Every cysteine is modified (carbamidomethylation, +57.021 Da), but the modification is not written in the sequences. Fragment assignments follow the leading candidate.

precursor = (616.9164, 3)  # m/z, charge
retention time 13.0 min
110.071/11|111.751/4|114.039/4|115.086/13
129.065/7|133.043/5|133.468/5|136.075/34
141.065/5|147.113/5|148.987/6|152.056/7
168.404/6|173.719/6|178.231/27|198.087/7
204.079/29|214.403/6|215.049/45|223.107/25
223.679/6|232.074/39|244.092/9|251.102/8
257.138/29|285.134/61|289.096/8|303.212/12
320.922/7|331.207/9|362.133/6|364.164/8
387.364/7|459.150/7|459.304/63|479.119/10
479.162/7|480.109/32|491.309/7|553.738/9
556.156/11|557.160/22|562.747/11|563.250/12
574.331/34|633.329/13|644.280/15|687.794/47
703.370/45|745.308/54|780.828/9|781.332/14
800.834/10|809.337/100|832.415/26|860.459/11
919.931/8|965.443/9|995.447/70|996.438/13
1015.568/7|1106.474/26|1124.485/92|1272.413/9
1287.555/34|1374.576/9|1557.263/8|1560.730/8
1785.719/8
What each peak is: 147.113 y1, 303.212 y2, 459.304 y4, 574.331 y5, 703.370 y6, 832.415 y7, 995.447 y8, 1124.485 y9, 562.747 y9^2+, 1287.555 y10, 644.280 y10^2+, 1374.576 y11, 687.794 y11^2+, 745.308 y12^2+, 780.828 y13^2+, 809.337 y14^2+, 232.074 b2, 289.096 b3, 1106.474 y9-18, 553.738 y9-18^2+, 204.079 a2, 129.065 internal-GA, 223.107 internal-SY-28, 244.092 internal-GAD, 251.102 internal-SY, 133.043 Imm-C(cam), 136.075 Imm-Y, 563.250 y9^2+ M+1, 781.332 y13^2+ M+1
Possible peptides:
1. ACGADSYEM(+31.99)EEDGVRK	strong
PTMs: dioxidation on M9
Elemental formula: C72H113N21O32S2
Monoisotopic mass: 1847.7302 Da
Mass error: -1.5 ppm
Share of listed intensity explained: 64%
Cleavages seen: 13 of 15
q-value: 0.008
Species: Homo sapiens
Residues the ladder does not order: A1-C2, G13-V14

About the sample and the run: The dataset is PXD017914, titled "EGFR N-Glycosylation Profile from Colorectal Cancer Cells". Sampled organism(s): Homo sapiens. The sample: material: EGFR immunoprecipitate from colorectal cancer cells (in-gel digest); extract: EGFR immunoprecipitation, ~170 kDa gel band. Peptides were produced with trypsin as the protease. Measured on Orbitrap Fusion (HCD).